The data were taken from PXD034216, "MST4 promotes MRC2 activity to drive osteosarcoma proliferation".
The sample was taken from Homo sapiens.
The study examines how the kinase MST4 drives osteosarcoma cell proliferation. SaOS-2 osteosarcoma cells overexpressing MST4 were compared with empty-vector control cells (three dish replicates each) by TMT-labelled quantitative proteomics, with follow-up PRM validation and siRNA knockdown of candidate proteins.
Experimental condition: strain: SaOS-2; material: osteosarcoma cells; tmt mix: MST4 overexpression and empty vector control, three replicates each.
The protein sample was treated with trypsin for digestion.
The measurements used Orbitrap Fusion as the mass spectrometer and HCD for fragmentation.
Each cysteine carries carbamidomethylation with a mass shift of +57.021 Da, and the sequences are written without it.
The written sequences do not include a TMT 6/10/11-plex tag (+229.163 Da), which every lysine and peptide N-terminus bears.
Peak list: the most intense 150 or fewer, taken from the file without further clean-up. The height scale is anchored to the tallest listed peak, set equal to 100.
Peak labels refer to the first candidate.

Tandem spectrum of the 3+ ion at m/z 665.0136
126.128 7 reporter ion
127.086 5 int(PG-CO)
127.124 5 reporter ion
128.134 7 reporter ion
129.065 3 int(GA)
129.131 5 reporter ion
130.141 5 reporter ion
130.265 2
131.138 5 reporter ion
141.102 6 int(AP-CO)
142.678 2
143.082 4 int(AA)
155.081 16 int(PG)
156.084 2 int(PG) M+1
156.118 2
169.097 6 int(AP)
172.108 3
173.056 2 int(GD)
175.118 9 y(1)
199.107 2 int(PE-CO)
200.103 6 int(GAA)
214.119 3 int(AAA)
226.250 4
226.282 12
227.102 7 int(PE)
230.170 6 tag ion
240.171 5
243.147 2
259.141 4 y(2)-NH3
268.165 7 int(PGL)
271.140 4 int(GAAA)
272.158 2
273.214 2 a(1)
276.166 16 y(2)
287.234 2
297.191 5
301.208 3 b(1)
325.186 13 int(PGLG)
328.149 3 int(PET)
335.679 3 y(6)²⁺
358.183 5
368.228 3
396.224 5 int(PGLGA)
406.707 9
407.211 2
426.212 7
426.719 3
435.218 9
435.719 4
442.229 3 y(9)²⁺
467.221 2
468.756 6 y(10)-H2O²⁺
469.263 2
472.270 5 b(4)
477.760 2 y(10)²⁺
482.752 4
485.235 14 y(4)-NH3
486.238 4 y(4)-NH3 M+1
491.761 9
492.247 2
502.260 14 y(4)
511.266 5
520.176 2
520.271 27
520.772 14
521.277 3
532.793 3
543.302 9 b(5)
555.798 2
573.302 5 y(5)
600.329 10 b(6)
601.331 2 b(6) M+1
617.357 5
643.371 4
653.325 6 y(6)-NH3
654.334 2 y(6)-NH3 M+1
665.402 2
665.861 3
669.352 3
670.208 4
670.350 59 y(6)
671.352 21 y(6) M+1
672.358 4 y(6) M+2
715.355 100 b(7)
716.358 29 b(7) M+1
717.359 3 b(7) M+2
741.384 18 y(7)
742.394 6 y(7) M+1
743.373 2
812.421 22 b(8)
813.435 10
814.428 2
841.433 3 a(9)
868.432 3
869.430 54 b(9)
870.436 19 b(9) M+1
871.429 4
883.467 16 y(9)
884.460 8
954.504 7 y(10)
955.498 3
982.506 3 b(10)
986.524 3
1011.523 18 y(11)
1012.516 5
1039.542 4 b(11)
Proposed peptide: AGGGAGDPGLGAAAAPAPETR 0.99
Elemental formula: C81[13C]4H138N25[15N]O29
Monoisotopic mass: 1992.0228 Da
Precursor mass error: -1.9 ppm
Share of listed intensity explained: 74%
Protein's organism: Homo sapiens
Precursor neutral mass: 1992.019 Da
Order not fixed by the main ion series: P18-E19